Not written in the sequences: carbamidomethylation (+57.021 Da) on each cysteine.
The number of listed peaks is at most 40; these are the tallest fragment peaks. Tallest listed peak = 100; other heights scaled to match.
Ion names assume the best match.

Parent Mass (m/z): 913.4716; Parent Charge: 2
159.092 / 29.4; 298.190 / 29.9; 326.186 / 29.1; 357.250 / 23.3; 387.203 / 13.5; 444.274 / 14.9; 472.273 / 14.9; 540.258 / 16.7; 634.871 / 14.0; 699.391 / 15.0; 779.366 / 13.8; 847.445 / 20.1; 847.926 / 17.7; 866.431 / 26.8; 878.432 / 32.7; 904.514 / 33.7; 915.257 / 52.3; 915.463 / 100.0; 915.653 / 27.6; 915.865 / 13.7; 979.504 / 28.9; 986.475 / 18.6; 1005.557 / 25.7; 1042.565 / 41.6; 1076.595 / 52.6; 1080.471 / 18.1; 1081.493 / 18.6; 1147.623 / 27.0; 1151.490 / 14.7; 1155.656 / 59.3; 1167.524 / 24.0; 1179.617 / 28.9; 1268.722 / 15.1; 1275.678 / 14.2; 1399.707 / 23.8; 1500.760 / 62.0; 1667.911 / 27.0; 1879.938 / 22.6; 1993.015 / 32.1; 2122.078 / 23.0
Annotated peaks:
* 866.43 = y7
* 979.50 = y8 +L
* 1179.62 = y10 +SL
* 1399.71 = y12 +GY
* 1500.76 = y13 +T
* 326.19 = b2 +(+26.02)-LW
* 847.45 = b7
* 298.19 = a2
* 159.09 = imm. W
Proposed peptides:
- (+26.02)-LWTGYSLLYLEGQEK - 35%
- none of these - 65%

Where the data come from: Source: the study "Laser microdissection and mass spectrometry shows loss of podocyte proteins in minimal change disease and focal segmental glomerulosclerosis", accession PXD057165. Species sampled: Homo sapiens. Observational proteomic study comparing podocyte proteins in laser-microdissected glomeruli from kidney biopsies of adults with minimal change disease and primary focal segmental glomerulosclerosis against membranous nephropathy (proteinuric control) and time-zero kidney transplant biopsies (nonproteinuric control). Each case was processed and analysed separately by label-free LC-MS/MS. Sample details: material: kidney glomeruli (laser-microdissected, FFPE biopsy); clinical group: membranous nephropathy. Digest: trypsin. The instrument used was Q Exactive.